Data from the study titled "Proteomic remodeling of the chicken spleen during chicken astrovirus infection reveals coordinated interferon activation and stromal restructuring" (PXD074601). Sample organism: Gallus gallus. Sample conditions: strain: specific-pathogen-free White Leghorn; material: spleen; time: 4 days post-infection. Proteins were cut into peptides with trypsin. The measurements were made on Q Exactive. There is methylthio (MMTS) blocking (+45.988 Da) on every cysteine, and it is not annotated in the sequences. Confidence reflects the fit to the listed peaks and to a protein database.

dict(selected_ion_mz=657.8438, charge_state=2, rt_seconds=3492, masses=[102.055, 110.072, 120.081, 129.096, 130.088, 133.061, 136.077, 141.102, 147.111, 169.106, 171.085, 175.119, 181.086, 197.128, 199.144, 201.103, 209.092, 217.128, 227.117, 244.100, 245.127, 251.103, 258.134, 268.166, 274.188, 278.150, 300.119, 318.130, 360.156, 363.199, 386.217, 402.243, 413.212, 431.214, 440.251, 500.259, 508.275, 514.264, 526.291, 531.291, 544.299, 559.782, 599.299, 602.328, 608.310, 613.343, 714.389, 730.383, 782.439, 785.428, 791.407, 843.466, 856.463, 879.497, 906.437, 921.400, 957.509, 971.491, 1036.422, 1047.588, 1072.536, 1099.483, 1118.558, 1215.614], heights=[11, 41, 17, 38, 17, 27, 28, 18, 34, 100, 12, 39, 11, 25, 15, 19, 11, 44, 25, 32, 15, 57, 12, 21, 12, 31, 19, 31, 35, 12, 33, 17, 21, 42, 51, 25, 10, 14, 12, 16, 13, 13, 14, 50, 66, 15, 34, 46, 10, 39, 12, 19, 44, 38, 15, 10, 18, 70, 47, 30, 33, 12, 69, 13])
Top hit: VPFDAATLHTSR (0.99)
PTMs: none; Mass error: +0.2 ppm; Matched intensity: 33%; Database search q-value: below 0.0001; Protein: Gelsolin (GSN, O93510); Protein positions: 416-427; Organism: Gallus gallus; Measured neutral mass: 1313.673 Da; Residues the ladder does not order: T10-S11
Annotation: 971.491 = y9; 1118.558 = y10; 608.310 = y11^2; 856.463 = y8; 110.072 = immonium H; 785.428 = y7; 175.119 = y1; 360.156 = internal PFD; 714.389 = y6; 197.128 = b2; 500.259 = y4; 120.081 = immonium F; 245.127 = y2-17; 613.343 = y5; 599.299 = y11-18^2; 1215.614 = y11; 559.782 = y10^2; 363.199 = y3